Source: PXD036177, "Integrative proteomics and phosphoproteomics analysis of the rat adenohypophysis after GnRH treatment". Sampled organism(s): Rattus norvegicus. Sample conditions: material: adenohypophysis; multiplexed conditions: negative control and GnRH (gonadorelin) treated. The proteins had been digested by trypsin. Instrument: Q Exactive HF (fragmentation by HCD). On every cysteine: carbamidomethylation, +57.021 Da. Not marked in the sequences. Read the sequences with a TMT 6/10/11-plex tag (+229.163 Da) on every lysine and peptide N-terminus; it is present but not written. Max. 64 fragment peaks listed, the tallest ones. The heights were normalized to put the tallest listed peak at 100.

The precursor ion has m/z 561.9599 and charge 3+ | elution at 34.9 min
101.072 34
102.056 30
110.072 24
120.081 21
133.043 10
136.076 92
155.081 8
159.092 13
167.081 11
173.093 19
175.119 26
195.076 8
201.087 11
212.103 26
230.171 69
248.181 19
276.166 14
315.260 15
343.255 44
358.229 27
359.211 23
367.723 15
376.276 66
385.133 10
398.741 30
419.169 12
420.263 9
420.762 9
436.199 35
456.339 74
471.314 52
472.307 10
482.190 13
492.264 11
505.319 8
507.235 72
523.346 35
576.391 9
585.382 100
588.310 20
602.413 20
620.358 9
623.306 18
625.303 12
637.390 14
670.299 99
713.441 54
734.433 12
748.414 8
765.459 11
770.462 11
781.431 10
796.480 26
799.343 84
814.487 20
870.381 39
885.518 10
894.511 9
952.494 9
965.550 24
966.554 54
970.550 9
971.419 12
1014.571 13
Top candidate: LIEQTAEYACTR
Probability: 0.99
PTMs: only the fixed ones; Elemental formula: C69[13C]4H119N18[15N]O24S; Theoretical neutral mass: 1682.8501 Da; Share of listed intensity explained: 59%; Bond coverage: 11 of 11; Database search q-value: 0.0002
Peak annotations:
* 101.072 = Q immonium
* 102.056 = E immonium
* 133.043 = C(cam) immonium
* 136.076 = Y immonium
* 155.081 = internal TA-H2O
* 173.093 = internal TA
* 175.119 = y1
* 201.087 = internal AE
* 230.171 = intact tag
* 276.166 = y2
* 315.260 = a1
* 343.255 = b1
* 419.169 = y3-NH3
* 436.199 = y3
* 456.339 = b2
* 507.235 = y4
* 585.382 = b3
* 670.299 = y5
* 713.441 = b4
* 796.480 = b5-H2O
* 799.343 = y6
* 814.487 = b5
* 870.381 = y7
* 885.518 = b6
* 971.419 = y8
* 1014.571 = b7